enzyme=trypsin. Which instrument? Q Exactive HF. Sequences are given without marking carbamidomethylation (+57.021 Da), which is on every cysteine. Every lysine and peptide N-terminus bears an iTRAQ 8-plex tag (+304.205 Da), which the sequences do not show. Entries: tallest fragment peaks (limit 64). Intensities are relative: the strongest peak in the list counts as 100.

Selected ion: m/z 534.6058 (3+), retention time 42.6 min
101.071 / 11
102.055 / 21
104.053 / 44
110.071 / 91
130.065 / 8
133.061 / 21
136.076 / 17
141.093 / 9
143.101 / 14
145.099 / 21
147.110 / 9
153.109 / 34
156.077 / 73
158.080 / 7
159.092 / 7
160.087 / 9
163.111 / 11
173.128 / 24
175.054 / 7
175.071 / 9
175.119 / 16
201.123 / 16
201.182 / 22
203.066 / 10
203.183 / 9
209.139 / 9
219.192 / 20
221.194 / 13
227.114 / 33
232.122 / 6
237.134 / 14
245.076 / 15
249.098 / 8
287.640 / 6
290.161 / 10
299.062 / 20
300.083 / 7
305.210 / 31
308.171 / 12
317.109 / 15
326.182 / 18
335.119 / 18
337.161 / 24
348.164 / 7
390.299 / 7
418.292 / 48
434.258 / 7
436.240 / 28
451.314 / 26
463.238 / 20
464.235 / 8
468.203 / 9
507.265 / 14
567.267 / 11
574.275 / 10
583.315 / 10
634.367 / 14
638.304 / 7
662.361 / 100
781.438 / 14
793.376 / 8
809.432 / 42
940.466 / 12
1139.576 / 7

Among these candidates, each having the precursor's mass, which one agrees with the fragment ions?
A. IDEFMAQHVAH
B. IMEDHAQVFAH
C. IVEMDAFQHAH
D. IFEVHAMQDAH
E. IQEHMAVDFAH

Option A. Matched b and y ions by option: 11 for A, 3 for B, 3 for C, 3 for D and 3 for E.

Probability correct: 99%
Ion assignments: 156.077 -> y1 +H, 227.114 -> y2 +A, 326.182 -> y3 +V, 463.238 -> y4 +H, 232.122 -> y4++, 793.376 -> y7 +MAQ, 418.292 -> b1 +I, 662.361 -> b3 +DE, 809.432 -> b4 +F, 940.466 -> b5 +M, 1139.576 -> b7 +AQ, 308.171 -> y3-H2O, 574.275 -> y5-NH3, 287.640 -> y5-NH3++, 390.299 -> a1, 634.367 -> a3, 781.438 -> a4, 209.139 -> HV-CO internal, 237.134 -> HV internal, 245.076 -> DE internal, 337.161 -> AQH internal, 468.203 -> MAQH internal, 101.071 -> imm(Q), 102.055 -> imm(E), 104.053 -> imm(M), 110.071 -> imm(H), 305.210 -> intact tag